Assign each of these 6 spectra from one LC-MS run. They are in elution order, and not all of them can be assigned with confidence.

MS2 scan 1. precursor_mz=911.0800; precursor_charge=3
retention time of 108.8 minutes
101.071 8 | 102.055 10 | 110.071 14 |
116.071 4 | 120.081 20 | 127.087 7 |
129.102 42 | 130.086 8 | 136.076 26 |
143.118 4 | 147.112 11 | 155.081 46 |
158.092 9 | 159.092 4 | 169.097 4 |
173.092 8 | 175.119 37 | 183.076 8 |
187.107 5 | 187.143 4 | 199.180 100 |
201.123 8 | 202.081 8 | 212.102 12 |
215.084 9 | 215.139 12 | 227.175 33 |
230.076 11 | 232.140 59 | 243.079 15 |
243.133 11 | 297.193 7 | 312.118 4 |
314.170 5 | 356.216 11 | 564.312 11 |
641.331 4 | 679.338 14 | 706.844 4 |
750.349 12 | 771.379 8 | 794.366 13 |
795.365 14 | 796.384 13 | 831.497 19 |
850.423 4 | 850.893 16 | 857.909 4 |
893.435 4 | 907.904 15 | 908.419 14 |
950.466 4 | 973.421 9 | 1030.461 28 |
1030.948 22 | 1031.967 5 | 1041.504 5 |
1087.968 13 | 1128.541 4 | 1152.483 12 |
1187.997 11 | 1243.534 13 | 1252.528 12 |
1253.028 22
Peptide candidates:
- LIEAEDNMNC[+57.0215]QMSNITVTYRDGR selected as M+1	0.90
Modifications: carbamidomethylation on C10; Explained intensity: 58%; Bond coverage: 11 of 22; Residues whose order the peaks leave open: D6-N7, C10-Q11, S13-D21
Fragment matches: 101.071 (imm(Q)), 102.055 (imm(E)), 136.076 (imm(Y)), 158.092 (y1-NH3+), 175.119 (y1+), 187.143 (internal-IT-CO), 199.180 (a2+), 201.123 (internal-TV), 202.081 (internal-SN), 215.139 (internal-IT), 227.175 (b2+), 230.076 (internal-DN), 232.140 (y2+), 243.133 (y4-H2O++), 314.170 (internal-IEA), 356.216 (b3+), 641.331 (y11++), 706.844 (y12++), 750.349 (y6-NH3+), 850.893 (y14++), 907.904 (y15++), 950.466 (y8-NH3+), 973.421 (y16++), 1030.461 (b9+), 1087.968 (y18++), 1152.483 (y19++), 1187.997 (y20++), 1243.534 (y21-H2O++), 1252.528 (y21++), 1253.028 (y21++ isotope)

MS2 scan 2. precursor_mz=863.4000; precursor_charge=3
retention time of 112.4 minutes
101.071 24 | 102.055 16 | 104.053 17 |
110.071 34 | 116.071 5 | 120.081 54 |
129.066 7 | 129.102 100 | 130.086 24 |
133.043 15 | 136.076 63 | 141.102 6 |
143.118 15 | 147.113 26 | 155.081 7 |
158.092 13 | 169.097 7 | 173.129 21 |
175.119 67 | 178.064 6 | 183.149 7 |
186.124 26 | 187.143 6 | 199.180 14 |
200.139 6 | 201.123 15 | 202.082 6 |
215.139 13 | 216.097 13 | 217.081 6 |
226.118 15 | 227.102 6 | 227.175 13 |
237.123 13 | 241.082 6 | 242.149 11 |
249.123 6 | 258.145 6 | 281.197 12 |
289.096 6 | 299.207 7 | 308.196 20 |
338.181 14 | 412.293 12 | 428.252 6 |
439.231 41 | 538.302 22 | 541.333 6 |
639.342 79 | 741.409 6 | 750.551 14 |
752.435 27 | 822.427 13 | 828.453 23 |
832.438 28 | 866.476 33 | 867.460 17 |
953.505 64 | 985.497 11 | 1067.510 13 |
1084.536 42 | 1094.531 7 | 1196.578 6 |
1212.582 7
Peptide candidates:
- GKLIEAEDNMN[+0.9840]C[+57.0215]QMSNITVTYR	0.45
- GKLIEAEDN[+0.9840]MNC[+57.0215]QMSNITVTYR	0.30
- GKLIEAEDNMNC[+57.0215]Q[+0.9840]MSNITVTYR	0.15
- GKLIEAEDNMNC[+57.0215]QMSNITVTYR selected as M+1	0.05
Fragment matches (top candidate): 101.071 (imm(Q)), 102.055 (imm(E)), 104.053 (imm(M)), 133.043 (imm(C(cam))), 136.076 (imm(Y)), 141.102 (b3-H2O++), 158.092 (y1-NH3+), 169.097 (b2-NH3+), 173.129 (internal-TV-CO), 175.119 (y1+), 186.124 (b2+), 187.143 (internal-IT-CO), 199.180 (internal-LI-CO), 201.123 (internal-TV), 202.082 (internal-SN), 215.139 (internal-IT), 227.175 (internal-LI), 281.197 (b3-H2O+), 289.096 (internal-C[+57.0215]Q), 299.207 (b3+), 338.181 (y2+), 412.293 (b4+), 428.252 (internal-NITV), 439.231 (y3+), 538.302 (y4+), 541.333 (b5+), 639.342 (y5+), 741.409 (b7+), 752.435 (y6+), 866.476 (y7+), 953.505 (y8+), 1067.510 (y9-NH3+), 1084.536 (y9+), 1212.582 (y10+)

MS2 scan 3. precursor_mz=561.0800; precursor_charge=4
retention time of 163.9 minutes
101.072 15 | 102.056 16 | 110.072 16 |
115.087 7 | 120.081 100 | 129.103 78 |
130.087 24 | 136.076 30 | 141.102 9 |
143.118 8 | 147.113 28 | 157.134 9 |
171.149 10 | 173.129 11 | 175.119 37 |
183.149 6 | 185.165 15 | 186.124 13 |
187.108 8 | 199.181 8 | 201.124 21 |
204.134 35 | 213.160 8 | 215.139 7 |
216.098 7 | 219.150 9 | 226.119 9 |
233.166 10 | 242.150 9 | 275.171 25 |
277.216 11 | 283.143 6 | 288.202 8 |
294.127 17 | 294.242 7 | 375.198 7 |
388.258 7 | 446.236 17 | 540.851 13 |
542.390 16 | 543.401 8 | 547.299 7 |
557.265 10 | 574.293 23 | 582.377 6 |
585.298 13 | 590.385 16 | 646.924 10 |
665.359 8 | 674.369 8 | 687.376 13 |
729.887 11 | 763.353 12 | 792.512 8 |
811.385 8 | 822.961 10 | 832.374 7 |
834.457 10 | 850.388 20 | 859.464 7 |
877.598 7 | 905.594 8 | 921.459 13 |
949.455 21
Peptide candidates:
- [+43.0058]-MFLRGDSVIVVLRNPLIAGK	0.99
Modifications: carbamylation on the N-terminus; Explained intensity: 47%; Bond coverage: 9 of 19; Residues whose order the peaks leave open: M1-D6, V11-L16
Fragment matches: 120.081 (imm(F)), 129.103 (y1-H2O+), 130.087 (y1-NH3+), 147.113 (y1+), 186.124 (y2-H2O+), 187.108 (y2-NH3+), 204.134 (y2+), 242.150 (internal-IAG), 275.171 (y3+), 294.127 (a2+), 388.258 (y4+), 540.851 (y10++), 590.385 (y11++), 646.924 (y12++), 763.353 (b6+), 832.374 (b7-H2O+), 850.388 (b7+), 921.459 (a8+), 949.455 (b8+)

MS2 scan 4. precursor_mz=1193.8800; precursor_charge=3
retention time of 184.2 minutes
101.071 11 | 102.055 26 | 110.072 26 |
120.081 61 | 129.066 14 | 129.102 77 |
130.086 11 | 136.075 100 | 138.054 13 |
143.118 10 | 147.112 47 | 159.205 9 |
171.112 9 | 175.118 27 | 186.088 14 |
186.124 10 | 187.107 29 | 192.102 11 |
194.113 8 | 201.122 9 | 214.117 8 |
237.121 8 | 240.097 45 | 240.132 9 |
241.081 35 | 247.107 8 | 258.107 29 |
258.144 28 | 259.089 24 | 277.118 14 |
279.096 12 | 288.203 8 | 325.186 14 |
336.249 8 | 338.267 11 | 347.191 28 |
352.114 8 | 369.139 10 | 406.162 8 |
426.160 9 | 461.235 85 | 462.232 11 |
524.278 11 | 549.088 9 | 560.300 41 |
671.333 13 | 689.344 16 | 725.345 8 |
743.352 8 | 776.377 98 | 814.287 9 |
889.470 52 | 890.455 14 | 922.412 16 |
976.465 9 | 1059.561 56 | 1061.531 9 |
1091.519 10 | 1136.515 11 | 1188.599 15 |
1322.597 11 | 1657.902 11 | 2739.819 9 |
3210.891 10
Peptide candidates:
- YTEEGKDVDVSVYDFEEEQQEGLLSEVNAEK selected as M+1	0.90
Modifications: none; Explained intensity: 78%; Bond coverage: 13 of 30; Residues whose order the peaks leave open: Y1-V8, D9-V10, S11-V12, D14-Q20, G22-L23, A29-E30
Fragment matches: 101.071 (imm(Q)), 102.055 (imm(E)), 120.081 (imm(F)), 129.102 (y1-H2O+), 130.086 (y1-NH3+), 136.075 (imm(Y)), 143.118 (internal-GL-CO), 147.112 (y1+), 171.112 (internal-GL), 186.088 (internal-NA), 186.124 (internal-GK), 187.107 (internal-VS), 201.122 (internal-LS), 214.117 (internal-VN), 237.121 (a2+), 240.097 (internal-EQ-H2O), 241.081 (internal-EE-H2O), 247.107 (b2-H2O+), 258.107 (internal-EQ), 258.144 (y2-H2O+), 259.089 (internal-EE), 277.118 (internal-FE), 279.096 (internal-YD), 347.191 (y3+), 406.162 (internal-FEE), 461.235 (y4+), 560.300 (y5+), 671.333 (y6-H2O+), 689.344 (y6+), 743.352 (b13++), 776.377 (y7+), 889.470 (y8+), 922.412 (b8+), 1059.561 (y10+), 1136.515 (b10+), 1188.599 (y11+), 1322.597 (b12+)

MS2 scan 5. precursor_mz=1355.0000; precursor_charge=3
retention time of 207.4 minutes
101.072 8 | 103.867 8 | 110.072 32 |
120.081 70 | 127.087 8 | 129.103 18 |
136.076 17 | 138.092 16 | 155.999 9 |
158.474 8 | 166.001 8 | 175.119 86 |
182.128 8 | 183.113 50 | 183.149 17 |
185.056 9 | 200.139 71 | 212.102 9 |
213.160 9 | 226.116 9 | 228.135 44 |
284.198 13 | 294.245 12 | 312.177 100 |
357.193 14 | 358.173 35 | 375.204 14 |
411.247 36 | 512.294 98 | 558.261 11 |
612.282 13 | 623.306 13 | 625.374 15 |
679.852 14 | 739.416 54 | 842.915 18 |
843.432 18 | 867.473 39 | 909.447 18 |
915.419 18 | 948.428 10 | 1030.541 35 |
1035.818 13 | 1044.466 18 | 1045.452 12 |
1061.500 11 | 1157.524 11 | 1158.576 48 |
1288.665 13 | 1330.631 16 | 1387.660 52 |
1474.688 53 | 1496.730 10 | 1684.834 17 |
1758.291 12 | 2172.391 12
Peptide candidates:
- QVFAENKDEIALVLFGTDGTDNPLSGGDQYQNITVHR selected as M+1	0.80
- QVFAENKDEIALVLFGTDGTDN[+0.9840]PLSGGDQYQNITVHR	0.10
Fragment matches (top candidate): 101.072 (a1+), 110.072 (imm(H)), 120.081 (imm(F)), 136.076 (imm(Y)), 175.119 (y1+), 200.139 (a2+), 212.102 (internal-NP), 213.160 (internal-LV), 228.135 (b2+), 284.198 (internal-ALV), 312.177 (y2+), 357.193 (b3-H2O+), 358.173 (b3-NH3+), 375.204 (b3+), 411.247 (y3+), 512.294 (y4+), 558.261 (b5-NH3+), 623.306 (b11++), 625.374 (y5+), 679.852 (b12++), 739.416 (y6+), 842.915 (y15++), 867.473 (y7+), 915.419 (b8-NH3+), 1030.541 (y8+), 1044.466 (b9-NH3+), 1061.500 (b9+), 1330.631 (y11+), 1387.660 (y12+), 1474.688 (y13+), 1684.834 (y15+)

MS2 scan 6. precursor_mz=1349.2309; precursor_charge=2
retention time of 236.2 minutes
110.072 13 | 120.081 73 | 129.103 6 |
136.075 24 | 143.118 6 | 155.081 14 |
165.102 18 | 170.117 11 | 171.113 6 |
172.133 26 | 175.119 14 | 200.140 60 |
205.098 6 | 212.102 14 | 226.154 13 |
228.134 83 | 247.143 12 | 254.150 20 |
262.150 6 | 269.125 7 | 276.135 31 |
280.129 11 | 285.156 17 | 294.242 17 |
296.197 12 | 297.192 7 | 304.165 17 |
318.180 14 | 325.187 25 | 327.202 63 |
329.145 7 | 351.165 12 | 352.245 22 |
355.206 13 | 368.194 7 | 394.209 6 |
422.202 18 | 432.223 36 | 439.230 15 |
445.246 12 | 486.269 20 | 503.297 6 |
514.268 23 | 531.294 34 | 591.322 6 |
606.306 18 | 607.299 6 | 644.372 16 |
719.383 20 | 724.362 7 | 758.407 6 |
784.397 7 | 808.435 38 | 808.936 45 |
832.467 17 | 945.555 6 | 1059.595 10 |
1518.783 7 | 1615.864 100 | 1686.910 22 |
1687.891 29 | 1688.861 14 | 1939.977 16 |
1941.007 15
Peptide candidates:
- NIVFGINPGVAPPAGAYNLLLC[+57.0215]LASR	0.99
Modifications: carbamidomethylation on C22; Explained intensity: 70%; Bond coverage: 15 of 25; Residues whose order the peaks leave open: N1-I2, F4-G5, P8-V10, P13-Y17, C22-A24
Fragment matches: 120.081 (imm(F)), 136.075 (imm(Y)), 143.118 (internal-GI-CO), 155.081 (internal-PG), 171.113 (internal-GI), 175.119 (y1+), 200.140 (a2+), 205.098 (internal-FG), 212.102 (internal-NP), 228.134 (b2+), 247.143 (internal-VF), 254.150 (internal-PGV), 262.150 (y2+), 269.125 (internal-NPG), 285.156 (internal-GIN), 304.165 (internal-VFG), 318.180 (internal-FGI), 325.187 (internal-INP), 327.202 (b3+), 368.194 (internal-NPGV), 394.209 (internal-PPAGA), 432.223 (internal-FGIN), 503.297 (a5+), 514.268 (b5-NH3+), 531.294 (b5+), 606.306 (y5+), 644.372 (b6+), 719.383 (y6+), 758.407 (b7+), 808.435 (y15++), 808.936 (y15++ isotope), 832.467 (y7+), 945.555 (y8+), 1059.595 (y9+), 1518.783 (y14+), 1615.864 (y15+), 1686.910 (y16+)

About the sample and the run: Sample source (organism): Homo sapiens. Primary PBMCs stimulated and dexamethasone-treated; nuclear proteins extracted and fractionated into four fractions; shotgun LC-MS/MS on a Q Exactive. Conditions of this sample: material: peripheral blood mononuclear cells; treatment: inflammatory stimulation plus dexamethasone; extract: nuclear proteins; method: Q Exactive LC-MS/MS. Digestion protease: trypsin. Fragmentation method: HCD.